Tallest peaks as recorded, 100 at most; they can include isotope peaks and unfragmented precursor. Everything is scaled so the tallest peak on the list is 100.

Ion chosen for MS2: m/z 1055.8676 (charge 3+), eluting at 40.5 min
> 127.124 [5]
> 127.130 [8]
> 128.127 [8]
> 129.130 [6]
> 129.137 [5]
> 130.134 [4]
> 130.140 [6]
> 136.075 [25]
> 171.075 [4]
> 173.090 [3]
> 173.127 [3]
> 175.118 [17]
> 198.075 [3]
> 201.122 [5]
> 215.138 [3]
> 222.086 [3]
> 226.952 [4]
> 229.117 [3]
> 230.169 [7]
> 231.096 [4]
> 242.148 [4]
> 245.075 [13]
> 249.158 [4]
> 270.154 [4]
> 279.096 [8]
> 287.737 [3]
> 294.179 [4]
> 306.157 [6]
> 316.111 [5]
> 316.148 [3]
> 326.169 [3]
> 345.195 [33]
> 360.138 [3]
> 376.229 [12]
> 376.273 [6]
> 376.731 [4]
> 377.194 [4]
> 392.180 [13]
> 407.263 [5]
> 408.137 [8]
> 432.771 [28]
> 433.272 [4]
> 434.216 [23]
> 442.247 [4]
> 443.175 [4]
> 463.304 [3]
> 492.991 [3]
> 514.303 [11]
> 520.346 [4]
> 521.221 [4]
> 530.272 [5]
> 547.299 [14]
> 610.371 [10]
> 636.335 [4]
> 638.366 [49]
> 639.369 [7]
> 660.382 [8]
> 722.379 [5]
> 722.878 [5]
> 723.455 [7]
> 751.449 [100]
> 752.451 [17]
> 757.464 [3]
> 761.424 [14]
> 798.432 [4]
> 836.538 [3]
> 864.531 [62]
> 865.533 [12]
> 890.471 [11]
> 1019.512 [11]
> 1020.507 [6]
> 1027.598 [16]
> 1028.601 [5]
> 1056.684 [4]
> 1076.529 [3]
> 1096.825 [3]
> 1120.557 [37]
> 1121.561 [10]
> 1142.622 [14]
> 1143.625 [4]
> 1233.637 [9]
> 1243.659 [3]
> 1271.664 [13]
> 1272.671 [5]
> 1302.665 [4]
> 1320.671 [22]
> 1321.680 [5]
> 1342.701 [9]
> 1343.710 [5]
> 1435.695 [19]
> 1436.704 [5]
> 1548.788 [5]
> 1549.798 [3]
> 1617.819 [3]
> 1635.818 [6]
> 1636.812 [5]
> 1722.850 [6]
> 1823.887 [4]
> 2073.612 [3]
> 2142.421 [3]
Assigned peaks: 127.124 -> reporter ion | 127.130 -> reporter ion | 128.127 -> reporter ion | 129.130 -> reporter ion | 129.137 -> reporter ion | 130.134 -> reporter ion | 130.140 -> reporter ion | 136.075 -> immonium Y | 173.090 -> int. AT | 173.127 -> int. SL-CO | 175.118 -> y1 | 201.122 -> int. SL | 215.138 -> int. IT | 229.117 -> int. LD | 230.169 -> intact tag | 231.096 -> int. TE | 242.148 -> int. LGA | 245.075 -> int. DE | 279.096 -> int. YD | 294.179 -> int. PPV | 306.157 -> y2 | 316.111 -> int. DEA | 316.148 -> int. SLD | 345.195 -> b1 | 360.138 -> int. TEE | 377.194 -> y3 | 392.180 -> int. LYD | 407.263 -> int. PPVI | 408.137 -> int. YDE | 434.216 -> y4 | 442.247 -> b2 | 520.346 -> int. PPVIL | 521.221 -> int. LYDE | 530.272 -> y5-NH3 | 547.299 -> y5 | 610.371 -> a4 | 638.366 -> b4 | 639.369 -> b4 iso1 | 660.382 -> y6 | 723.455 -> a5 | 751.449 -> b5 | 752.451 -> b5 iso1 | 761.424 -> y7 | 836.538 -> a6 | 864.531 -> b6 | 865.533 -> b6 iso1 | 890.471 -> y8 | 1019.512 -> y9 | 1020.507 -> y9 iso1 | 1027.598 -> b7 | 1028.601 -> b7 iso1 | 1120.557 -> y10 | 1121.561 -> y10 iso1 | 1142.622 -> b8 | 1143.625 -> b8 iso1 | 1233.637 -> y11 | 1271.664 -> b9 | 1272.671 -> b9 iso1 | 1302.665 -> y12-H2O | 1320.671 -> y12 | 1321.680 -> y12 iso1 | 1342.701 -> b10 | 1343.710 -> b10 iso1 | 1435.695 -> y13 | 1436.704 -> y13 iso1 | 1548.788 -> y14 | 1549.798 -> y14 iso1 | 1617.819 -> b13 | 1635.818 -> y15 | 1636.812 -> y15 iso1 | 1722.850 -> y16 | 1823.887 -> y17
Candidate: (+229.16)-DPPVILYDEATSSLDSITEETILGAMR
ID confidence: very high
Not ruled out: none
Modified residues: a TMT 6/10/11-plex tag on the N-terminus
Elemental formula: C135[13C]4H226N31[15N]O49S
Precursor mass error: -6.1 ppm
Bonds covered: 25 of 26
Order not fixed by the main ion series: P3-V4

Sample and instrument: The sample was digested using trypsin. Fragmentation mode: HCD.